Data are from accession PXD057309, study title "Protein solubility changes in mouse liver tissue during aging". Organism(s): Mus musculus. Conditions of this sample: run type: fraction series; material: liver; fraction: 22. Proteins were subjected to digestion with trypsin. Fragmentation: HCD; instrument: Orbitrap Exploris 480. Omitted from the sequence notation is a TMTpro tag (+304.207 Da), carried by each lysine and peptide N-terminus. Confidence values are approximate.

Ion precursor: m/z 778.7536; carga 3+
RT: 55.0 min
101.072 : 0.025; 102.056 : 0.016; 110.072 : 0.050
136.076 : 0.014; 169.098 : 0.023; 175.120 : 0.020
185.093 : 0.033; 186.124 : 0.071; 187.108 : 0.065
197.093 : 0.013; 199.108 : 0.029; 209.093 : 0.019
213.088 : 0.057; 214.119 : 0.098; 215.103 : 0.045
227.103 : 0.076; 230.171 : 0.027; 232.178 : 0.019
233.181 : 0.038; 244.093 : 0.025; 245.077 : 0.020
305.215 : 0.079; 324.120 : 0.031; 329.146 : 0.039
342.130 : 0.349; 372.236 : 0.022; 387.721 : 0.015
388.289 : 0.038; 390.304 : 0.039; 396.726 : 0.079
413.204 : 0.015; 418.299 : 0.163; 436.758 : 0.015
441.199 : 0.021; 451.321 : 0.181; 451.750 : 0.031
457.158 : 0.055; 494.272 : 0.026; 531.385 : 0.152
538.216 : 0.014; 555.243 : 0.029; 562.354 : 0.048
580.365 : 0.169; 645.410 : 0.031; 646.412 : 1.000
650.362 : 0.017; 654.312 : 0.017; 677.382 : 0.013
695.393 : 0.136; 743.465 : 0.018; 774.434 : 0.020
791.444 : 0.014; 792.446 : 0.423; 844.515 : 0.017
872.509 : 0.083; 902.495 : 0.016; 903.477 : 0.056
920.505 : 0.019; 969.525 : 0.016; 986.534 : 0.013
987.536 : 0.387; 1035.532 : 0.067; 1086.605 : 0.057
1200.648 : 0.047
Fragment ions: 451.321 = y1; 580.365 = y2; 695.393 = y3; 792.446 = y4; 396.726 = y4 2+; 920.505 = y5; 1035.532 = y6; 418.299 = b1; 531.385 = b2; 646.412 = b3; 743.465 = b4; 872.509 = b5; 987.536 = b6; 1086.605 = b7; 1200.648 = b8; 562.354 = y2-H2O; 677.382 = y3-H2O; 774.434 = y4-H2O; 387.721 = y4-H2O 2+; 902.495 = y5-H2O; 903.477 = y5-NH3; 451.750 = y5-H2O 2+; 969.525 = b6-H2O; 390.304 = a1; 844.515 = a5; 185.093 = internal DP-CO; 186.124 = internal VN-CO; 187.108 = internal DV-CO; 199.108 = internal PE-CO; 209.093 = internal PE-H2O; 213.088 = internal DP; 214.119 = internal VN; 215.103 = internal DV; 227.103 = internal PE; 244.093 = internal DQ; 245.077 = internal ED; 324.120 = internal DPE-H2O; 329.146 = internal DVN; 342.130 = internal DPE; 441.199 = internal PEDV; 457.158 = internal DPED; 555.243 = internal PEDVN; 654.312 = internal PEDVNV; 101.072 = Imm-Q; 102.056 = Imm-E; 305.215 = whole tag
Possible peptides: {"LLDPEDVNVDQPDEK": "confident"}
PTMs: only the fixed ones; Chemical formula: C89[13C]14H166N20[15N]4O36; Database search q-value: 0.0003; From protein: Spectrin beta chain (Sptbn2, Q68FG2); Organism: Mus musculus; Measured neutral mass: 2333.239 Da; Order not shown by the fragments: none